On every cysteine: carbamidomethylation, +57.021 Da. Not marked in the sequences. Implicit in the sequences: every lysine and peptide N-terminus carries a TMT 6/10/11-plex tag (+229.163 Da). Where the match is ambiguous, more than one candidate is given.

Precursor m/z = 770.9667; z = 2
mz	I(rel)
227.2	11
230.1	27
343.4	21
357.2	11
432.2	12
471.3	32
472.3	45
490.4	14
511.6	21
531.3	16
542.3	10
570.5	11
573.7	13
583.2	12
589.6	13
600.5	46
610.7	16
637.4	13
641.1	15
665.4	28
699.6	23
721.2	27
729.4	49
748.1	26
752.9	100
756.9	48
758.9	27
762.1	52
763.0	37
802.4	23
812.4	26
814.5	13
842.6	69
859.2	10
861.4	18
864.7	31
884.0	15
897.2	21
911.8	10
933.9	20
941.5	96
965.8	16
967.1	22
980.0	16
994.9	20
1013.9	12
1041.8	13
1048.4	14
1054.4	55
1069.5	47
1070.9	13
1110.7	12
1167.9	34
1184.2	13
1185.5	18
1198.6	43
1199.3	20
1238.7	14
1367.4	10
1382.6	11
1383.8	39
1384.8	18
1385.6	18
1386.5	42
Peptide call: LEQELVLLAQR 99%
Elemental formula: C66[13C]4H122N17[15N]O20; Calculated monoisotopic mass: 1539.9187 Da; Precursor error: +0.1 ppm; Explained intensity: 40%; Cleavages seen: 8 of 10; Source protein: Endoribonuclease YicC (yicC, P23839)
Explained peaks: b1 (343.4), y3-NH3 (357.2), y8++ (471.3), b2 (472.3), y5 or b3 (600.5), y6 (699.6), b4 (729.4), p-H2O++ (762.1), y7 (812.4), b5 (842.6), y8 or b6 (941.5), b7 (1054.4), y9 (1069.5), b8 (1167.9), y10 (1198.6), b9 (1238.7)

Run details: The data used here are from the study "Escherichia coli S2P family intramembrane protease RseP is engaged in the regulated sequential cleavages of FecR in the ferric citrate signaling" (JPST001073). Sample: Escherichia coli. Conditions of this sample: strain: K-12 ΔrseA ΔrseP (KK377); material: cells; extract: membrane fraction; medium: L broth with 0.4% glucose, 1 mM IPTG, 1 mM cAMP; time: mid-log phase; method: TMT 6-plex, SPS-MS3, Orbitrap Fusion Lumos, CID ion trap MS2; tmt channels: RseP wild type and RseP(E23Q) mutant, 3 replicates each. Cleaved with trypsin. Fragment m/z values are accurate only to about 0.5.